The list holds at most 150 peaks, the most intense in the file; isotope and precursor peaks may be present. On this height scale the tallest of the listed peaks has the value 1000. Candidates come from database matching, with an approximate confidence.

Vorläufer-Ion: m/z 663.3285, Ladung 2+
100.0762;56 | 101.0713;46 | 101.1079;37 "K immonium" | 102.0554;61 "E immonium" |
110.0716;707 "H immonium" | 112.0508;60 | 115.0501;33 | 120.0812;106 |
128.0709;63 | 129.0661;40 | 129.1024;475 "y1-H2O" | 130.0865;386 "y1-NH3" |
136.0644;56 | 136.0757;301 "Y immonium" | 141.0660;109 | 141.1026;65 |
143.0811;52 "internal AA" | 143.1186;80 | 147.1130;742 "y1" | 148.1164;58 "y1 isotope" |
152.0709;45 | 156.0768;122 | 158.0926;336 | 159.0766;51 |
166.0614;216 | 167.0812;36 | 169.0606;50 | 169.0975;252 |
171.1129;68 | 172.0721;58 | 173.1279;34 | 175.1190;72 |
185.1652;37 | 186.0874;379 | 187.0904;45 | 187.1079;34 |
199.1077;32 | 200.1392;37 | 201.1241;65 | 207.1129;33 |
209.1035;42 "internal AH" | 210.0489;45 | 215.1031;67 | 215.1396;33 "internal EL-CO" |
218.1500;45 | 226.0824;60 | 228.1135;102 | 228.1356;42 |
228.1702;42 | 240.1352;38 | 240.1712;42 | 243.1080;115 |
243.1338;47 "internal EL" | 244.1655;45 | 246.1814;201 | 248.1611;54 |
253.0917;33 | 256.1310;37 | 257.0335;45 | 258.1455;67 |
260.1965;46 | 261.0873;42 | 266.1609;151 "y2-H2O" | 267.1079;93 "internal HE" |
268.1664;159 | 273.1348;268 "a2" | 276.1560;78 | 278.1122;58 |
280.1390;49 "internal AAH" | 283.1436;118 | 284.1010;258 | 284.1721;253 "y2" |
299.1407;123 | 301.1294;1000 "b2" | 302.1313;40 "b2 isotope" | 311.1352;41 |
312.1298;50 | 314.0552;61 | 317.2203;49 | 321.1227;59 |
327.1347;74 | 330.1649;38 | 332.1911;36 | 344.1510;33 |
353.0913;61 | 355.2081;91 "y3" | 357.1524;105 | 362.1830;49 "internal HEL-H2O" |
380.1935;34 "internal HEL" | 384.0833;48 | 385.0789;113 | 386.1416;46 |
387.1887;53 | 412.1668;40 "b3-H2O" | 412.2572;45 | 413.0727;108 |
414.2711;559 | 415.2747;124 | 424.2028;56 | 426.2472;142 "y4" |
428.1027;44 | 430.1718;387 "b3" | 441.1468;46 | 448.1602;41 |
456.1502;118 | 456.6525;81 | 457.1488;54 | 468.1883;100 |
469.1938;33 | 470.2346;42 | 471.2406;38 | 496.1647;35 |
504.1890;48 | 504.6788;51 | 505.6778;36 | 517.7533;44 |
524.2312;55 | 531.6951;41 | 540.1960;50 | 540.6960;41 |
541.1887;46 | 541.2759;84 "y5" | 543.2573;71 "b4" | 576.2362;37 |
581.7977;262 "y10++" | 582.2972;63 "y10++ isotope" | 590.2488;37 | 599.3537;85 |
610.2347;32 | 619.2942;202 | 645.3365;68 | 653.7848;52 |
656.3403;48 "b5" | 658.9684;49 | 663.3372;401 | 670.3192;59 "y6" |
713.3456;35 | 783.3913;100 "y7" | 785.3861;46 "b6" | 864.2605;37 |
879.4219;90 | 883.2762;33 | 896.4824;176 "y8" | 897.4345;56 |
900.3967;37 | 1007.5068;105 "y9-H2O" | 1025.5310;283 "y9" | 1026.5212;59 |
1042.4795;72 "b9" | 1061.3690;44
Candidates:
1) YHELLEDAAHK: 99%
Molecular formula: C59H88N16O19
Mass error: +1.0 ppm
Bonds covered: 10 of 10
Taxon: Caenorhabditis elegans
Order not shown by the fragments: none

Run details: Species in the dataset: Caenorhabditis elegans and Homo sapiens. Enzyme: trypsin. Instrument: Q Exactive HF (fragmentation by HCD).